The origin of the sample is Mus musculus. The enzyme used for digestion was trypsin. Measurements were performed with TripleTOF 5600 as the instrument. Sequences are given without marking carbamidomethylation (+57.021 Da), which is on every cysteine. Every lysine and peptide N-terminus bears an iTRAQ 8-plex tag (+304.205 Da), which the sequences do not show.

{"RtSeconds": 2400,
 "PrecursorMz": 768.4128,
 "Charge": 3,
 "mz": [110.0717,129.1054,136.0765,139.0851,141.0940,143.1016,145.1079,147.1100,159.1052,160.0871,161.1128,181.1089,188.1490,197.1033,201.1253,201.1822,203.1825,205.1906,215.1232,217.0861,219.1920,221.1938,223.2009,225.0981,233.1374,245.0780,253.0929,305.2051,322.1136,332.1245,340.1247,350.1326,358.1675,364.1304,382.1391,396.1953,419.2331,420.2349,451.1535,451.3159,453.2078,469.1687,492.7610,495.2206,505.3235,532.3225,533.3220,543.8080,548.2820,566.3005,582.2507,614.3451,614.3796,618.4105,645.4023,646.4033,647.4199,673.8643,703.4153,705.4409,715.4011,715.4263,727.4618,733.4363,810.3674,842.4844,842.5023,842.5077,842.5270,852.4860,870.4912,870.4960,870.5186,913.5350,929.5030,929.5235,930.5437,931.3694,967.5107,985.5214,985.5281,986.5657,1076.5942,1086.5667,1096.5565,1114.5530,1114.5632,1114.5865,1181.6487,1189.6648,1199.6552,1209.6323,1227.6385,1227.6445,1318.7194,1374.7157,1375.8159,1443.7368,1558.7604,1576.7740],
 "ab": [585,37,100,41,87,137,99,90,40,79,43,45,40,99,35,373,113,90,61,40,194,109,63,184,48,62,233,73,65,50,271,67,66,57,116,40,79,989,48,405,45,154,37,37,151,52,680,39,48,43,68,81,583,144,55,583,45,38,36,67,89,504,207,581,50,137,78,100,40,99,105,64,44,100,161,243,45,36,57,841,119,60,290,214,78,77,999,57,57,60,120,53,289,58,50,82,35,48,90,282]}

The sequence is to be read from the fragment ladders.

Precursor: m/z 768.4128; charge: 3+; neutral mass: 2302.217 Da.

Take water plus a proton (19.018) as the start and read the y series from the C-terminus:
y1 451.3159: +432.2981 = K(+304.21)
y2 614.3796: +163.0637 = Y
y3 727.4618: +113.0822 = L/I
y4 842.4844: +115.0226 = D
y5 929.5235: +87.0391 = S
y6 1076.5942: +147.0707 = F
y7 1189.6648: +113.0706 = L/I
y8 1318.7194: +129.0546 = E
From the last y ion to the whole peptide (MH+): 984.50 = unidentified residues

With a proton (1.007) as the starting point, the b ladder from the N-terminus reads:
b1 420.2349: +419.2276 = D with the terminal +304.21
b2 533.3220: +113.0871 = L/I
b3 646.4033: +113.0813 = L/I
b4 733.4363: +87.0330 = S
b5 870.4960: +137.0597 = H
b6 985.5281: +115.0321 = D
b7 1114.5632: +129.0351 = E
b8 1227.6445: +113.0813 = L/I
b9 1374.7157: +147.0712 = F
b11 1576.7740: +202.0583 = a gap (could be A + M, or D + S, in either order)
Subtracting water and the last b ion from MH+: 708.44 = unidentified residues

The peptide matched here is DLISHDELFSDIYK; its mass is calculated as 2302.231 Da. The masses do not tell L from I, so that choice is not read from the ladders.

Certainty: 99%
Peak annotations:
m/z 110.0717: imm(H)
m/z 136.0765: imm(Y)
m/z 197.1033: SH-CO internal
m/z 225.0981: SH internal
m/z 245.0780: DE internal
m/z 253.0929: HD internal
m/z 322.1136: SHD-H2O internal
m/z 332.1245: FSD-H2O internal
m/z 340.1247: SHD internal
m/z 350.1326: FSD internal
m/z 420.2349: b1
m/z 451.3159: y1
m/z 453.2078: ISHD internal
m/z 469.1687: SHDE internal
m/z 495.2206: HDEL internal
m/z 505.3235: a2
m/z 533.3220: b2
m/z 614.3796: y2
m/z 618.4105: a3
m/z 646.4033: b3
m/z 705.4409: a4
m/z 715.4263: b4-H2O
m/z 727.4618: y3
m/z 733.4363: b4
m/z 842.4844: y4
m/z 842.5023: a5
m/z 852.4860: b5-H2O
m/z 870.4960: b5
m/z 929.5235: y5
m/z 967.5107: b6-H2O
m/z 985.5281: b6
m/z 1076.5942: y6
m/z 1086.5667: a7
m/z 1096.5565: b7-H2O
m/z 1114.5632: b7
m/z 1189.6648: y7
m/z 1199.6552: a8
m/z 1209.6323: b8-H2O
m/z 1227.6445: b8
m/z 1318.7194: y8
m/z 1374.7157: b9
m/z 1443.7368: b10-H2O
m/z 1558.7604: b11-H2O
m/z 1576.7740: b11